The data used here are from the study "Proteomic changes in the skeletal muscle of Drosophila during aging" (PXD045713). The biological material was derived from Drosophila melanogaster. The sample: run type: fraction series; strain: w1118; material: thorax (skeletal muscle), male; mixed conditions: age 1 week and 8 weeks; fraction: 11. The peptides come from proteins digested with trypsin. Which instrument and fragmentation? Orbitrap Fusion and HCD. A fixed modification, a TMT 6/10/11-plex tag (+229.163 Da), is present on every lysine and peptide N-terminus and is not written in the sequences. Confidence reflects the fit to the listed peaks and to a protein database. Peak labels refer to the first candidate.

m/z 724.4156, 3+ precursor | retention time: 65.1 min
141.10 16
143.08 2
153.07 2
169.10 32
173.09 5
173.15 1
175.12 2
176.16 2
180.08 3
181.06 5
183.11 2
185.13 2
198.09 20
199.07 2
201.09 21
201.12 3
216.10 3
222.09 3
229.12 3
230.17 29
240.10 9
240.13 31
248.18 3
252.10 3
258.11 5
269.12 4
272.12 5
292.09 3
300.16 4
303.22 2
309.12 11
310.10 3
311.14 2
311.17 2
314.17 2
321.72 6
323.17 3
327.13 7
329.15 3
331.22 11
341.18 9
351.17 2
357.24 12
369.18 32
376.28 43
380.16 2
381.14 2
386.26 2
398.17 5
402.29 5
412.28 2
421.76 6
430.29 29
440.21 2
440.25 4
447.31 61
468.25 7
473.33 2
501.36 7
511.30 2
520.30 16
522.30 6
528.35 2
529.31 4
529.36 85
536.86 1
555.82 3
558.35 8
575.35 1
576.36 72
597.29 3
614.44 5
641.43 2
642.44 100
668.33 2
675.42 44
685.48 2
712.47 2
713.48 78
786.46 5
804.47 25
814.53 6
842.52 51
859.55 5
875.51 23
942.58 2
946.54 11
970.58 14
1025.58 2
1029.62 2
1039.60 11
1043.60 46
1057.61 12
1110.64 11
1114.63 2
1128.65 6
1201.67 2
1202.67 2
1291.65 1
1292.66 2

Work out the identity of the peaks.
{"y1": 376.28, "y2": 447.31, "y3": 576.36, "y4": 675.42, "y5": 804.47, "y6": 875.51, "y7": 946.54, "y8": 1043.60, "y8++": 522.30, "y9": 1114.63, "y10": 1201.67, "b1": 331.22, "b2": 430.29, "b3": 529.36, "b4": 642.44, "b5": 713.48, "b6": 842.52, "b7": 970.58, "b8": 1057.61, "b9": 1128.65, "y3-H2O": 558.35, "y5-H2O": 786.46, "y8-H2O": 1025.58, "b2-H2O": 412.28, "b8-H2O": 1039.60, "b9-H2O": 1110.64, "a1": 303.22, "a2": 402.29, "a3": 501.36, "a4": 614.44, "a5": 685.48, "a6": 814.53, "a7": 942.58, "a8": 1029.62, "int AP-CO": 141.10, "int AA": 143.08, "int AP": 169.10, "int AE-CO": 173.09, "int IA": 185.13, "int QS-H2O": 198.09, "int AE": 201.09, "int EV-CO": 201.12, "int QS": 216.10, "int EV": 229.12, "int EQ-H2O": 240.10, "int APA": 240.13, "int EQ": 258.11, "int AAE": 272.12, "int AEV": 300.16, "int AEQ-H2O": 311.14, "int APAA": 311.17, "int IAE": 314.17, "int AEQ": 329.15, "int PAAE": 369.18, "int PAAEV": 468.25, "int PAAEVE": 597.29, "whole tag": 230.17, "y10 isotope": 1202.67}

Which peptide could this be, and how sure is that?
TVVIAEQSAPAAEVEAK [very high, 99%]

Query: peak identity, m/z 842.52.
The peak at m/z 842.52 is assigned to b6, which represents the first 6 residues (TVVIAE), charge 1+.

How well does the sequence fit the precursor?
theoretical_mz=724.4156; error=-0.1 ppm.

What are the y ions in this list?
y1, y2, y3, y4, y5, y6, y7, y8, y9 and y10.

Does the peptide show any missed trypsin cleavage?
No missed cleavages.